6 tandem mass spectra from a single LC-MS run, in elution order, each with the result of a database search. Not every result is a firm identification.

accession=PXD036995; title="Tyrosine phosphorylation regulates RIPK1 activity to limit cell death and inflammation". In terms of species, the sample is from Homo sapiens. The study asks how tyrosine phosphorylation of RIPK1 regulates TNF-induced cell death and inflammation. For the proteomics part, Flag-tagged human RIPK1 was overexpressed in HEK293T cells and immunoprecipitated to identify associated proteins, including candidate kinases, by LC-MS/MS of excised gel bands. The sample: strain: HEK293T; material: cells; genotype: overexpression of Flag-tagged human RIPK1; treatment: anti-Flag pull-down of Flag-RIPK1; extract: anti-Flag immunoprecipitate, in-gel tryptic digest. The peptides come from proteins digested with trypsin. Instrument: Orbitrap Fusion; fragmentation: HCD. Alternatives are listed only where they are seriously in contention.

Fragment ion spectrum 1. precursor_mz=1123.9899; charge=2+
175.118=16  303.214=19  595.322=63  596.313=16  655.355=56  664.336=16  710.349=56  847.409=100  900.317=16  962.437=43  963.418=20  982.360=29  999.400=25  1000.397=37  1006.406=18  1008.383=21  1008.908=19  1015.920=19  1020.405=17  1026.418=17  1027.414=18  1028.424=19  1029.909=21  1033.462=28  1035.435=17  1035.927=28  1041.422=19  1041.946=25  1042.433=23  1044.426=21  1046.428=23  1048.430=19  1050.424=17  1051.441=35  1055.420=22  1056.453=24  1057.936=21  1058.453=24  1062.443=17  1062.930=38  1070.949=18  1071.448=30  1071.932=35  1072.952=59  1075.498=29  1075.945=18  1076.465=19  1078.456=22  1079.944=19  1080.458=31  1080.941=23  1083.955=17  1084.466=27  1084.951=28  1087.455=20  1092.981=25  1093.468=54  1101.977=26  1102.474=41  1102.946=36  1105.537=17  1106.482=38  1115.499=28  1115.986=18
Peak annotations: nothing assigned
Interpretation: no reliable match

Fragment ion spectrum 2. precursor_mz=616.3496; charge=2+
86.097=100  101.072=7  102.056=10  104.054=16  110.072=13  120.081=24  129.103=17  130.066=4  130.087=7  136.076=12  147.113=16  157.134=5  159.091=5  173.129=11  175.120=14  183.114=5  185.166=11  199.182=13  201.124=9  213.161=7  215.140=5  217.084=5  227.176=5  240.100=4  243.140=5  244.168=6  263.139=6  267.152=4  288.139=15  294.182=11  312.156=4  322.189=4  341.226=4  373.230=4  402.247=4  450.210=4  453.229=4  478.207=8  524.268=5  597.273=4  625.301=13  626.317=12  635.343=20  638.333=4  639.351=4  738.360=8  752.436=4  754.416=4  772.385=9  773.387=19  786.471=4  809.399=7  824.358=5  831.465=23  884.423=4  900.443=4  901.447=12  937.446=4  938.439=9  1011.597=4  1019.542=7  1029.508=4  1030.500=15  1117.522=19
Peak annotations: nothing assigned
Interpretation: unknown

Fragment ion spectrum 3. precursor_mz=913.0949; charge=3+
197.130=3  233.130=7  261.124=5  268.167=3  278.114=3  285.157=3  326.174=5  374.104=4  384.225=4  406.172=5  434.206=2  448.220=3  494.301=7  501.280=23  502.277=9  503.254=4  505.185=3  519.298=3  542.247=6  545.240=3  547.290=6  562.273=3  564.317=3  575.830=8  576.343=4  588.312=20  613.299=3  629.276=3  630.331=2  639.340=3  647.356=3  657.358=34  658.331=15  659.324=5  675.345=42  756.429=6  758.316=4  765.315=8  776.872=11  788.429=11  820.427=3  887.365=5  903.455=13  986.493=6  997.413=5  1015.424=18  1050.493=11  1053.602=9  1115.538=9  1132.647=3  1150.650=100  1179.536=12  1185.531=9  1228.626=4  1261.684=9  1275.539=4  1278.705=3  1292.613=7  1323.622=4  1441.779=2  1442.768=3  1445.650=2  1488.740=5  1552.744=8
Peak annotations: 501.280 y4, 588.312 y5 +S, 675.345 y6 +S, 788.429 y7 +L, 903.455 y8 +D, 1050.493 y9 +M[Oxidation], 1179.536 y10 +E, 1292.613 y11 +L, 1552.744 y13 +PY, 776.872 y13^2, 268.167 b3 +GIP, 1185.531 b11, 1445.650 b13 +PY, 986.493 y9-64, 1115.538 y10-64, 1228.626 y11-64, 1488.740 y13-64, 326.174 int PVE, 503.254 int PYLE, 542.247 int PVETD, 629.276 int PVETDS, 765.315 int PYLEM[Oxidation]D
Interpretation: GIPVETDSEEQPYLEM[Oxidation]DLSSPQTR (prob. 90%)
Explained intensity: 40%; From protein: Caspase-8 (CASP8, Q14790); Taxon: Homo sapiens; Stretches of unproven order: G1-P3, V4-Q11, P12-Y13, P21-R24

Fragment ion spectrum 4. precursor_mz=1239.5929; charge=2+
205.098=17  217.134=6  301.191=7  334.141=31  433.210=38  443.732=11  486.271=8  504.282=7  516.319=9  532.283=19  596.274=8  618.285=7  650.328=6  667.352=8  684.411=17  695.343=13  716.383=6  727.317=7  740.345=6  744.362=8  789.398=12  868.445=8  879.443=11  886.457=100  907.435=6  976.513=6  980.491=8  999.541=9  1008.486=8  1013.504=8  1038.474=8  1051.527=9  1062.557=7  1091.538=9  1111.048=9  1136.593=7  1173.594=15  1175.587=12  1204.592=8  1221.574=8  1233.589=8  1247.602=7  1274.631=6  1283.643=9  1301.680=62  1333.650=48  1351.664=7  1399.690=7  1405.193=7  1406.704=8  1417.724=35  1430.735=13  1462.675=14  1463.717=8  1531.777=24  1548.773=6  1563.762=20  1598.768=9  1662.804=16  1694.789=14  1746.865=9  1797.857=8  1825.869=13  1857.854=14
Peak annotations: nothing assigned
Interpretation: none found

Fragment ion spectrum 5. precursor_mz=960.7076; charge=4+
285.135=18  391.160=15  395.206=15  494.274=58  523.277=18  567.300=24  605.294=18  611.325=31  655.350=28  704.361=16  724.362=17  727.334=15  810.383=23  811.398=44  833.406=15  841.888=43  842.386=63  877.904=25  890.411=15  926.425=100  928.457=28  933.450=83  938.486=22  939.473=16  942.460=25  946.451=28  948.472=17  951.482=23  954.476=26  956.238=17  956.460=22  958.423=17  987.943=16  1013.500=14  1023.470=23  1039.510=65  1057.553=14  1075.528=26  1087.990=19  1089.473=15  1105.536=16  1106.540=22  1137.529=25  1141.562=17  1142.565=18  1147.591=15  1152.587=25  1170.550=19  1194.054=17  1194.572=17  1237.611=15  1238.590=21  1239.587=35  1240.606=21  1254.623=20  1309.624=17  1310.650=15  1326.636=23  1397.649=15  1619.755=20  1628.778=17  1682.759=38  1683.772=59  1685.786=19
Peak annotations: 724.362 y6, 811.398 y7 +S, 926.425 y8 +D, 1039.510 y9 +L, 1152.587 y10 +L, 1326.636 y12 +SS, 1628.778 y16, 1013.500 b9, 1141.562 b10 +Q, 1254.623 b11 +I, 605.294 y5-18, 1309.624 y12-17, 1237.611 b11-17, 956.460 precursor-17^4, 1142.565 b10 M+1
Interpretation: YTIYNSTGIQIGAYNYM[Oxidation]EIGGTSSSLLDSTNTNFK (prob. 90%)
Explained intensity: 26%; From protein: Receptor-interacting serine/threonine-protein kinase 1 (RIPK1, Q13546); Taxon: Homo sapiens; Stretches of unproven order: Y1-I9, G12-I19, G20-S23, T30-K35

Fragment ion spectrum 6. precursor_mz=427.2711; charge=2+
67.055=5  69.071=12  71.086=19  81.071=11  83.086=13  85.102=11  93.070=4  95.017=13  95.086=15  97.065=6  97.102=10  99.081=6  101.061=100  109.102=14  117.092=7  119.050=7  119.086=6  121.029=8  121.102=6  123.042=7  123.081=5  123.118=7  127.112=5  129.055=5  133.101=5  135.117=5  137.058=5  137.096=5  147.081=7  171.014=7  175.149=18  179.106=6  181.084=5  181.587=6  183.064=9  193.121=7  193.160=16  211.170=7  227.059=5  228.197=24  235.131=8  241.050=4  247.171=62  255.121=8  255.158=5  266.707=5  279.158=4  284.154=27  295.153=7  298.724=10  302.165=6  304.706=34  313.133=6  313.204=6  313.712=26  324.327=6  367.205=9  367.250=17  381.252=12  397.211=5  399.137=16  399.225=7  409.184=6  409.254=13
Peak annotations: nothing assigned
Interpretation: unidentified